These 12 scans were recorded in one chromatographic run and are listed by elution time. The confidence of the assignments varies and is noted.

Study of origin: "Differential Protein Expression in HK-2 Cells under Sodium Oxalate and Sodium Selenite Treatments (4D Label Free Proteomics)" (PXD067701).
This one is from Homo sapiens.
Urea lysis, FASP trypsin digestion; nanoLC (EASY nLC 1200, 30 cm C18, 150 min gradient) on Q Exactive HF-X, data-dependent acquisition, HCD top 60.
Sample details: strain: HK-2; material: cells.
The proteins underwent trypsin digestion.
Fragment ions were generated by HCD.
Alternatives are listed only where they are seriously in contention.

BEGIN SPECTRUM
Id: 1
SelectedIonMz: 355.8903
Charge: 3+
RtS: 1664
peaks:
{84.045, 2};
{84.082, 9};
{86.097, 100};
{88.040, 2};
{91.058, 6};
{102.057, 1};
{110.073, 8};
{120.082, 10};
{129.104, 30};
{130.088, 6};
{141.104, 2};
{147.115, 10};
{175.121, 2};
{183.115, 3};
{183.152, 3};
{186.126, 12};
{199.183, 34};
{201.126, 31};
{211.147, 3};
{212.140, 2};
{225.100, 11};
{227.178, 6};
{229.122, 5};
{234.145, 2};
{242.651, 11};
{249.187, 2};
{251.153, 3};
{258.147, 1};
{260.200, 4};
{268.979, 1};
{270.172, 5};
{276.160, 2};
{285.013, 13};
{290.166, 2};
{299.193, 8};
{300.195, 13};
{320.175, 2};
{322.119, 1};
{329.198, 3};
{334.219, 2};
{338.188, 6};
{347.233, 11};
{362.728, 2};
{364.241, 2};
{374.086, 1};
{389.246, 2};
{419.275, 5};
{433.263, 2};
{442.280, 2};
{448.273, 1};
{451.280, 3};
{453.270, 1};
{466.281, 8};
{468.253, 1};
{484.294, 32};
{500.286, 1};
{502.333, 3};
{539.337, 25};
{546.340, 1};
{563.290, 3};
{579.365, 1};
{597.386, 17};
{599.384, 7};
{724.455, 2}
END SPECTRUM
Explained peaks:
175.121	y1
329.198	y3
442.280	y4
539.337	y5
270.172	y5²⁺
334.219	y6²⁺
724.455	y7
362.728	y7²⁺
419.275	y8²⁺
229.122	b2
88.040	a1
201.126	a2
84.082	Imm-K-NH3
86.097	Imm-L/I
Suggested sequence: DLLGKPLGPR, probability 0.95
Calculated monoisotopic mass: 1064.6342 Da
Share of listed intensity explained: 38%
Peptide ends: one end was not made by the enzyme

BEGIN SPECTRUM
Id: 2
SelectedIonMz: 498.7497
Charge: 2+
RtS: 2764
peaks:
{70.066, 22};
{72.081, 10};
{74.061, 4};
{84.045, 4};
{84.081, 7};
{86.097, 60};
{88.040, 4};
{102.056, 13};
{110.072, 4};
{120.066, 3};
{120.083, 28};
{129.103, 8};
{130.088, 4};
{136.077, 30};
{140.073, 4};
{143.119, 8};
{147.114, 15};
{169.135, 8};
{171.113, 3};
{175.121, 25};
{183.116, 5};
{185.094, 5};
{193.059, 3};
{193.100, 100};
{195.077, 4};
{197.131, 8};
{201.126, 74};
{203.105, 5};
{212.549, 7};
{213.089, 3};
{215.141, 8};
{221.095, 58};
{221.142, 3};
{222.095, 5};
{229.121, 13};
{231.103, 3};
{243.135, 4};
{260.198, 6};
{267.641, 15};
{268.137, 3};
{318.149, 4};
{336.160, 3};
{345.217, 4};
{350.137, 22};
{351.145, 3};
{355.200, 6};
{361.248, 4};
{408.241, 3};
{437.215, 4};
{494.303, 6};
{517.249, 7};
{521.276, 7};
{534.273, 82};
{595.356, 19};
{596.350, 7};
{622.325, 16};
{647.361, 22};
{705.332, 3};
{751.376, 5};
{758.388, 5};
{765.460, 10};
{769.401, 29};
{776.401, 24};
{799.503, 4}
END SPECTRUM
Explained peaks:
175.121	y1
437.215	y3
534.273	y4
267.641	y4²⁺
647.361	y5
776.401	y6
221.095	b2
350.137	b3
517.249	y4-NH3
758.388	y6-H2O
193.100	a2
215.141	int(EL-CO)
243.135	int(EL)
70.066	Imm-P
84.045	Imm-E-H2O
86.097	Imm-L/I
88.040	Imm-D
102.056	Imm-E
120.083	Imm-F
136.077	Imm-Y
Suggested sequence: GYELPFDR, probability 0.98
Calculated monoisotopic mass: 995.4712 Da
Share of listed intensity explained: 60%
Peptide ends: one end was not made by the enzyme

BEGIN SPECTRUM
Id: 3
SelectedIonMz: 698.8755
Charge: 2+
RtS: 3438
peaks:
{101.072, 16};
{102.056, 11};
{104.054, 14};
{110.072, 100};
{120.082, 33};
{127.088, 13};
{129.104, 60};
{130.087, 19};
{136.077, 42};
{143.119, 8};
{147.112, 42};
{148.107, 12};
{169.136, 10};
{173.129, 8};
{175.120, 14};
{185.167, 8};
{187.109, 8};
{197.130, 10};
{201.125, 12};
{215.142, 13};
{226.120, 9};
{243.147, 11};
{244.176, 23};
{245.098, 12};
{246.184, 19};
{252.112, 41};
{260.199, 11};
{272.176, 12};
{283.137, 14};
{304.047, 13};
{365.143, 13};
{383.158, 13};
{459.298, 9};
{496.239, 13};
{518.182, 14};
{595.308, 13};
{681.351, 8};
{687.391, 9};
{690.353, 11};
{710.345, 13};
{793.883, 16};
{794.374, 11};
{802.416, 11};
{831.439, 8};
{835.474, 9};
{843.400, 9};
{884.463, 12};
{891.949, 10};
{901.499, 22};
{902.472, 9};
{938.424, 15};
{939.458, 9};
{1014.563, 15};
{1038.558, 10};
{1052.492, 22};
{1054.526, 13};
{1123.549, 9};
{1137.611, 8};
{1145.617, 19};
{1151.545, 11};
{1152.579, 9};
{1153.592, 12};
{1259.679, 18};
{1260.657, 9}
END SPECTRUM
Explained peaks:
147.112	y1
246.184	y2
459.298	y4
687.391	y6
802.416	y7
901.499	y8
1014.563	y9
1145.617	y10
1259.679	y11
252.112	b2
496.239	b4
595.308	b5
938.424	b8
1052.492	b9
1151.545	b10
129.104	y1-H2O
130.087	y1-NH3
884.463	y8-NH3
365.143	b3-H2O
690.353	precursor-NH3²⁺
104.054	Imm-M
110.072	Imm-H
Suggested sequence: HNMIVDLDNVVK, probability 0.99
Calculated monoisotopic mass: 1395.7180 Da
Share of listed intensity explained: 50%
Peptide ends: one end was not made by the enzyme

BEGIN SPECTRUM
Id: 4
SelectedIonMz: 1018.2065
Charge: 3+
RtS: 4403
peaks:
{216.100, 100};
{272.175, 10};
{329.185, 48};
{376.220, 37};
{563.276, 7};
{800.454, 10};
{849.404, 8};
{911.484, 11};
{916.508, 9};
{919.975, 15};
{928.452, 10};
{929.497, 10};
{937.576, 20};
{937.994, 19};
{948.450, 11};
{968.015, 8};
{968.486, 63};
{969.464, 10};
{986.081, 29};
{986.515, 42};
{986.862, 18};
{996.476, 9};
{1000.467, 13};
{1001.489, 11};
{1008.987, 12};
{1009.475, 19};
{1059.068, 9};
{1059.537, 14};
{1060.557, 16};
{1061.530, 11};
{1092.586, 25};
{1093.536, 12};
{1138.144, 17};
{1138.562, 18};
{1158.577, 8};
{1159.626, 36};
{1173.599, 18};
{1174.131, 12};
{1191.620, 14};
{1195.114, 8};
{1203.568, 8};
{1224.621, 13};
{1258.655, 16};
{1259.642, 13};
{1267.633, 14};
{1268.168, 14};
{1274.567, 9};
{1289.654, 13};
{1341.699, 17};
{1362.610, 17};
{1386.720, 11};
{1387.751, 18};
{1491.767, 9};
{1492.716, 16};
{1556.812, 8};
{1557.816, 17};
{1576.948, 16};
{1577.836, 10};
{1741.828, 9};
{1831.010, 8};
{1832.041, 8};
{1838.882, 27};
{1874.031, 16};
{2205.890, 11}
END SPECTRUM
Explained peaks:
800.454	y7
929.497	y8
1092.586	y9
1191.620	y10
1874.031	y16
1159.626	y20²⁺
1195.114	y21²⁺
216.100	b2
329.185	b3
563.276	b5
911.484	y8-H2O
1173.599	y10-H2O
Suggested sequence: SQIFSTASDNQPTVTIK(carb)VYEGERPLTK, probability 0.30

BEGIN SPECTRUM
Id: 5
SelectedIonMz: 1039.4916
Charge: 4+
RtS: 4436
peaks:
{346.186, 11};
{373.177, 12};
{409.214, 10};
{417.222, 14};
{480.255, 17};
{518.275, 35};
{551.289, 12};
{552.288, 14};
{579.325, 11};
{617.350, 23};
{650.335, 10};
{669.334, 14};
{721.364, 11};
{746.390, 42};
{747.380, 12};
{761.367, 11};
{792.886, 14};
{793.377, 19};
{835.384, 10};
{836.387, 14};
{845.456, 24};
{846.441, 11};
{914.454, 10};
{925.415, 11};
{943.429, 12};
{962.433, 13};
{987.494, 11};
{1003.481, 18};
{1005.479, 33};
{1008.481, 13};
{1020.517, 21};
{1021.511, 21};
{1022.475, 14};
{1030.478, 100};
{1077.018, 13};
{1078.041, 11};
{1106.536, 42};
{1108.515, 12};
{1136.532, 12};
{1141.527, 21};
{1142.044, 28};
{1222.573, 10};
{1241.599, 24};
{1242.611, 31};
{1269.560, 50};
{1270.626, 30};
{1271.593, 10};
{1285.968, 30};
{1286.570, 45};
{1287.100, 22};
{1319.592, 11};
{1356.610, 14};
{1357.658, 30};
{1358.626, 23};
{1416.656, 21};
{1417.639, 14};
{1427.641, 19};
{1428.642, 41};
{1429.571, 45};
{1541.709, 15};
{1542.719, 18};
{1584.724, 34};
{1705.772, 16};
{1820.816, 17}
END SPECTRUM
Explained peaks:
346.186	y3
417.222	y4
518.275	y5
746.390	y7
845.456	y8
1005.479	y9
1106.536	y10
1416.656	y12
1584.724	y14
792.886	y14²⁺
1020.517	b9
1003.481	b18²⁺
669.334	b18³⁺
1077.018	b19²⁺
1141.527	b20²⁺
761.367	b20³⁺
1222.573	b11-H2O
1417.639	b13-NH3
Suggested sequence: KGINQHVQN(deam)GYHGIVMNNFEC(cam)EPAFYTC(cam)VEVTAGNR, probability 0.65 / KGIN(deam)QHVQNGYHGIVMNNFEC(cam)EPAFYTC(cam)VEVTAGNR, probability 0.10

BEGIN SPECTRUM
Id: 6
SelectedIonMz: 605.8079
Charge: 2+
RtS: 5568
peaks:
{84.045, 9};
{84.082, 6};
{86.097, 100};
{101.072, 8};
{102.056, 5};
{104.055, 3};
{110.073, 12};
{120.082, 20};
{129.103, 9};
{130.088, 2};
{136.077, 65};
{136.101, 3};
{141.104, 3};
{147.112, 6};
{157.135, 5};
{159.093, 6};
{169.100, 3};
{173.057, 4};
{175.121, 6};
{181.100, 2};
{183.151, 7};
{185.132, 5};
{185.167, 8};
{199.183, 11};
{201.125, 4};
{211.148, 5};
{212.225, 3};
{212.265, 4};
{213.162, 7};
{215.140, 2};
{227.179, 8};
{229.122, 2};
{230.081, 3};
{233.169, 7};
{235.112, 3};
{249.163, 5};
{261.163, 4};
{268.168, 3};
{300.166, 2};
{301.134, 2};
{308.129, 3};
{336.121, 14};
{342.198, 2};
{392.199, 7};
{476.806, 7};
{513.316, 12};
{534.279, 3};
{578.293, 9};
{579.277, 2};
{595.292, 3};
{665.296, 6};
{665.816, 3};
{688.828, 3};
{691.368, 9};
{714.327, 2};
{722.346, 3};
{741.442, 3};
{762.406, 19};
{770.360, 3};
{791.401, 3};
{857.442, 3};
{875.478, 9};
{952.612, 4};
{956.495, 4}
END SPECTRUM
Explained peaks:
147.112	y1
392.199	y3
691.368	y5
762.406	y6
875.478	y7
173.057	b2
336.121	b3
129.103	y1-H2O
130.088	y1-NH3
308.129	a3
84.082	Imm-K-NH3
86.097	Imm-L/I
104.055	Imm-M
136.077	Imm-Y
159.093	Imm-W
Suggested sequence: DGYLALWNMK, probability 0.99
Calculated monoisotopic mass: 1209.5852 Da
Share of listed intensity explained: 52%
Peptide ends: one end was not made by the enzyme

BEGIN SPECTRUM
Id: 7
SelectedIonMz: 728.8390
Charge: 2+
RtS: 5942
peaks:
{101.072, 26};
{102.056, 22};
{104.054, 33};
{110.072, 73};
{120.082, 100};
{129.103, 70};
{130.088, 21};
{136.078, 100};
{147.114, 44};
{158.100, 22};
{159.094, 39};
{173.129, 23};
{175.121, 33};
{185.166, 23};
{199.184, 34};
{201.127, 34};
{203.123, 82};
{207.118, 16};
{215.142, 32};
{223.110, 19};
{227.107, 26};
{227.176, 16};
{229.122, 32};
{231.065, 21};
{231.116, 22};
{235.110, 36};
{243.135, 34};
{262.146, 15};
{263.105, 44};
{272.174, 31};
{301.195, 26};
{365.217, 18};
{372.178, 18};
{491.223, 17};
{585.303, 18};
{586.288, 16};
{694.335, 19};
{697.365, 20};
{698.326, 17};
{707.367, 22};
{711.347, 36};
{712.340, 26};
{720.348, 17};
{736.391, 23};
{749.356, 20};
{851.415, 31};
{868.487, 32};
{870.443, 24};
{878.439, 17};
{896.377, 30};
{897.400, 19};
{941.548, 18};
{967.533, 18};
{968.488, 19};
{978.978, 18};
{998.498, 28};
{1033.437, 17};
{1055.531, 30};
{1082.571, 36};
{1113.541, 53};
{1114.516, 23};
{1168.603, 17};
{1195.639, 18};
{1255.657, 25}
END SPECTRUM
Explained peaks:
147.114	y1
365.217	y3
736.391	y6
851.415	y7
998.498	y8
231.065	b2
129.103	y1-H2O
130.088	y1-NH3
201.127	y2-NH3
491.223	y8-NH3²⁺
102.056	Imm-E
120.082	Imm-F
Suggested sequence: DDIDFDIEEFAK, probability 0.99
Calculated monoisotopic mass: 1455.6406 Da
Share of listed intensity explained: 22%
Peptide ends: one end was not made by the enzyme

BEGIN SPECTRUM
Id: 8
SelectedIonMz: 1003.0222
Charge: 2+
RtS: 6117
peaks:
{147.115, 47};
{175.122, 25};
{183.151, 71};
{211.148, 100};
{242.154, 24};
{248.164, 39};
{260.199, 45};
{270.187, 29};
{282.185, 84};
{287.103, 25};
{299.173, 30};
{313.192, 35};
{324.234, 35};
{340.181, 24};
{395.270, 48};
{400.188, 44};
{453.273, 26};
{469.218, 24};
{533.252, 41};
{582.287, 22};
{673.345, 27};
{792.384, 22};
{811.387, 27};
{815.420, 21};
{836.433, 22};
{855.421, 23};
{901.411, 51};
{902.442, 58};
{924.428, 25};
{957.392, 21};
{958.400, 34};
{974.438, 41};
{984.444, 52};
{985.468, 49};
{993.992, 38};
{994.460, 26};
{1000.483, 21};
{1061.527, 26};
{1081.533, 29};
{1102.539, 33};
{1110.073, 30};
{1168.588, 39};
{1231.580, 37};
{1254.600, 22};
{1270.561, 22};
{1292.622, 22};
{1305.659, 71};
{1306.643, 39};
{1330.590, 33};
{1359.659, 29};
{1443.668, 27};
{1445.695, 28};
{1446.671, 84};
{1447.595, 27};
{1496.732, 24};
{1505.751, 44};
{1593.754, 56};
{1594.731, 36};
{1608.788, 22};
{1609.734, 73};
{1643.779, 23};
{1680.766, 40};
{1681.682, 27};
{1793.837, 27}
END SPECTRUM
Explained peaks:
147.115	y1
248.164	y2
1168.588	y10
1305.659	y11
1505.751	y13
287.103	b4
400.188	b5
836.433	b9
1254.600	b13
1496.732	b15
1643.779	b16
993.992	precursor-NH3²⁺
Suggested sequence: GGGDLVSIHSMAELEFITK as its M+1 isotope, probability 0.99
Calculated monoisotopic mass: 2003.0034 Da
Share of listed intensity explained: 19%

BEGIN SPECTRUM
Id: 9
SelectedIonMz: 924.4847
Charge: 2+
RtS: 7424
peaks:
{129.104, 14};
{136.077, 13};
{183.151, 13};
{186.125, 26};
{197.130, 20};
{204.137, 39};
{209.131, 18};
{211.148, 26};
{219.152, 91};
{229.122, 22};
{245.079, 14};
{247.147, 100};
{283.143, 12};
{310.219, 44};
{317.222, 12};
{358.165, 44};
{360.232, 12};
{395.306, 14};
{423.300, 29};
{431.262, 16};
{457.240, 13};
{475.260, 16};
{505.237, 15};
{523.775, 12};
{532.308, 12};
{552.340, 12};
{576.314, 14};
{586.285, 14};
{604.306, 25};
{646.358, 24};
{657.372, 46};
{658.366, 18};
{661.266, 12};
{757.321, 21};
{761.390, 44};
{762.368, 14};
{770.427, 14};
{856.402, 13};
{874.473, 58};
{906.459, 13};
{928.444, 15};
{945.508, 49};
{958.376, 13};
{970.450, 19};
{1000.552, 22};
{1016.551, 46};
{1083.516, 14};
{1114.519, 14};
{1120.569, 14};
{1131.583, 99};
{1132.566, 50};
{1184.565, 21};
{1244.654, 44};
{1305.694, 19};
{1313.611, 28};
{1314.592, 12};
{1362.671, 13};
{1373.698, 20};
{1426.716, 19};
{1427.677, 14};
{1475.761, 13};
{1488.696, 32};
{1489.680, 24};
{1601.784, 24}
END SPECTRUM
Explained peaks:
204.137	y2
317.222	y3
431.262	y4
532.308	y5
646.358	y6
761.390	y7
874.473	y8
945.508	y9
1016.551	y10
1131.583	y11
1244.654	y12
1373.698	y13
247.147	b2
360.232	b3
475.260	b4
604.306	b5
129.104	y1-H2O
186.125	y2-H2O
457.240	b4-H2O
586.285	b5-H2O
219.152	a2
229.122	int(LD)
245.079	int(DE)
358.165	int(LDE)
Suggested sequence: FVLDEIDAALDNTNIGK, probability 0.99
Calculated monoisotopic mass: 1846.9313 Da
Share of listed intensity explained: 53%
Peptide ends: one end was not made by the enzyme

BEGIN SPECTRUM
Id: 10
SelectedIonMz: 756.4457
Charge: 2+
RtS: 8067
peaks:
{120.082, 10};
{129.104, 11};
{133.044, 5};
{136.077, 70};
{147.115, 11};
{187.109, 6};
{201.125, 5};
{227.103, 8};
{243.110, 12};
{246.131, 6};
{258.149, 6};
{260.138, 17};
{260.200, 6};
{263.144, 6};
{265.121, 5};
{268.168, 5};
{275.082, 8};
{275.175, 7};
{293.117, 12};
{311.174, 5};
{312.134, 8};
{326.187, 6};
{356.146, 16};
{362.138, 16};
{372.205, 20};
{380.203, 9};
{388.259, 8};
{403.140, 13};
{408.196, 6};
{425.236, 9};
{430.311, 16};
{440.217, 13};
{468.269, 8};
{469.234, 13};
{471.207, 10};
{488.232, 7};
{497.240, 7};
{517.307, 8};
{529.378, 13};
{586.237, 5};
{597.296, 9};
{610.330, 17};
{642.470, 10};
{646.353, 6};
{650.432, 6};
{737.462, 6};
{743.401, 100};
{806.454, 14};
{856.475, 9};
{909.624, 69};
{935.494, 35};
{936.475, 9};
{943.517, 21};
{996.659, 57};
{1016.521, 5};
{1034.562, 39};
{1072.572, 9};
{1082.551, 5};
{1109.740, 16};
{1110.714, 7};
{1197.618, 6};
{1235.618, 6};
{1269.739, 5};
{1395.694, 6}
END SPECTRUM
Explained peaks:
147.115	y1
260.200	y2
430.311	y4
529.378	y5
642.470	y6
909.624	y9
996.659	y10
1109.740	y11
1269.739	y12
243.110	b3
403.140	b4
1082.551	b11
129.104	y1-H2O
586.237	b6-NH3
268.168	int(PAV)
133.044	Imm-C(cam)
Suggested sequence: AGNC(cam)LSPAVIVGLLK, probability 0.99
Calculated monoisotopic mass: 1510.8541 Da
Share of listed intensity explained: 29%
Peptide ends: one end was not made by the enzyme

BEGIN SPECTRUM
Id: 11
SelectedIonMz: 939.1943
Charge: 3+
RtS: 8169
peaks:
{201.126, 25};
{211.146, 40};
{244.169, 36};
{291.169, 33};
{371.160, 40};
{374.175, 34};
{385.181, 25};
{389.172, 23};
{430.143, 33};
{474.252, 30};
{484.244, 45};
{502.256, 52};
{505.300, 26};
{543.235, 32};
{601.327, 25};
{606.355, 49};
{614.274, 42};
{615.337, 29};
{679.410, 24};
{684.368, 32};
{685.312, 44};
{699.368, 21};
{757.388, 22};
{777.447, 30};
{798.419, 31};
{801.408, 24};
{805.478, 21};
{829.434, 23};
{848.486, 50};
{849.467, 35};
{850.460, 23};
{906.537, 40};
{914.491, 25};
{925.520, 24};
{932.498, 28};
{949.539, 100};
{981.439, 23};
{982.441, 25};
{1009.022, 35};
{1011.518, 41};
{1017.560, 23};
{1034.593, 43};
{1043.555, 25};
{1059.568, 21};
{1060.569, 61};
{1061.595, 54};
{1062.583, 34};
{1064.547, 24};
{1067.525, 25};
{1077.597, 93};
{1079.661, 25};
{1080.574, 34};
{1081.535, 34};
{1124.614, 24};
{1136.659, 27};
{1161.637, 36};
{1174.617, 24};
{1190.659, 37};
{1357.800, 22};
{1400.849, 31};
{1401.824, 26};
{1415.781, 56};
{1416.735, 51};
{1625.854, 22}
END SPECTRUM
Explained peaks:
291.169	y3
505.300	y5
606.355	y6
777.447	y7
848.486	y8
949.539	y9
1077.597	y10
1190.659	y11
201.126	b2
502.256	b5
615.337	b6
829.434	b8
1625.854	b15
932.498	y9-NH3
1059.568	y10-H2O
1060.569	y10-NH3
484.244	b5-H2O
699.368	b13-H2O²⁺
Suggested sequence: ISDSVLVDIKDTEPLIQTAK(carb)TTLGSK, probability 0.40

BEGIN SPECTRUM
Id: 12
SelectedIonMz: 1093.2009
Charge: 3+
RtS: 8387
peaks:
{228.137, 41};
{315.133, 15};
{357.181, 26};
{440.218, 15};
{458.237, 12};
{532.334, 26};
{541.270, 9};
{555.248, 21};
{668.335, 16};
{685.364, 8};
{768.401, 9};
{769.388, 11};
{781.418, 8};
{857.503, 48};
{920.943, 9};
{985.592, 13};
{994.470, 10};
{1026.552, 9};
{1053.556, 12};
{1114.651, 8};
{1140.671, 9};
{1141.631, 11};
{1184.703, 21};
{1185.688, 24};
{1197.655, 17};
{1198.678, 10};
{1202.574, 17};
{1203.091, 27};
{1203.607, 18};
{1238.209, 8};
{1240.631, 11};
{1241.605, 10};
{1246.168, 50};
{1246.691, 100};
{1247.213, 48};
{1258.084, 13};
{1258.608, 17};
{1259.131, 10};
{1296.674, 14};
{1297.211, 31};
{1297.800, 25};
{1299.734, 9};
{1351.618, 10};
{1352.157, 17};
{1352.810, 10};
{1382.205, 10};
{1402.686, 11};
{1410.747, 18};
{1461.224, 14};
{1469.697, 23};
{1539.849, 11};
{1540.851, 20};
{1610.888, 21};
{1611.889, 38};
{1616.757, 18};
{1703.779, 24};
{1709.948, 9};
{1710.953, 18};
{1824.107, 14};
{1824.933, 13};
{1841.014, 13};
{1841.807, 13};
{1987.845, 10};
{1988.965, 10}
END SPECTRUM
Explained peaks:
1053.556	y9
1469.697	y15
1616.757	y16
1703.779	y17
920.943	y18²⁺
994.470	y19²⁺
1202.574	y23²⁺
315.133	b3
1258.084	y24-NH3²⁺
Suggested sequence: ADQC(cam)TGLQGFLVFHSFGGGTGSGFTSLLMER, probability 0.80